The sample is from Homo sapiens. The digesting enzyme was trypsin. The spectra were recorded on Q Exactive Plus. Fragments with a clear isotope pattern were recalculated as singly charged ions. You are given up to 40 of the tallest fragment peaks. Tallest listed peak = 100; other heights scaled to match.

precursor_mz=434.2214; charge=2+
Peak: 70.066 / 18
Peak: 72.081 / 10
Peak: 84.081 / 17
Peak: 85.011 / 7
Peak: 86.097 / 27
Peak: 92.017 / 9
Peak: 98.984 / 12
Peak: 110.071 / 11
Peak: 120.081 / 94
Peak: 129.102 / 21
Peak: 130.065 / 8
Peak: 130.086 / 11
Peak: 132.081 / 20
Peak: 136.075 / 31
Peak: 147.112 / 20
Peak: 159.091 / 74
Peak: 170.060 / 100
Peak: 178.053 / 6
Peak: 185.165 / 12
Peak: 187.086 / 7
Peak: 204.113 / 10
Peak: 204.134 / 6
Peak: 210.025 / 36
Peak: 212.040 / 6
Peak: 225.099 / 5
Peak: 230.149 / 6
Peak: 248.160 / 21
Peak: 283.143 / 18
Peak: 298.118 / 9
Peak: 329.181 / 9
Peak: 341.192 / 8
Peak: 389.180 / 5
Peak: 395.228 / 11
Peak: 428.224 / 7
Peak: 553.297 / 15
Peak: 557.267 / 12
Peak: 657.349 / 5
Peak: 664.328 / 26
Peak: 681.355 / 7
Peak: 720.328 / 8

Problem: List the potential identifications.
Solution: WQSAFTK - 99%

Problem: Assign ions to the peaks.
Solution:
84.081 immonium K-NH3
120.081 immonium F
129.102 y1-H2O
130.086 y1-NH3
147.112 y1
159.091 immonium W
230.149 y2-H2O
248.160 y2
298.118 b2-NH3
395.228 y3
553.297 y5
664.328 y6-NH3
681.355 y6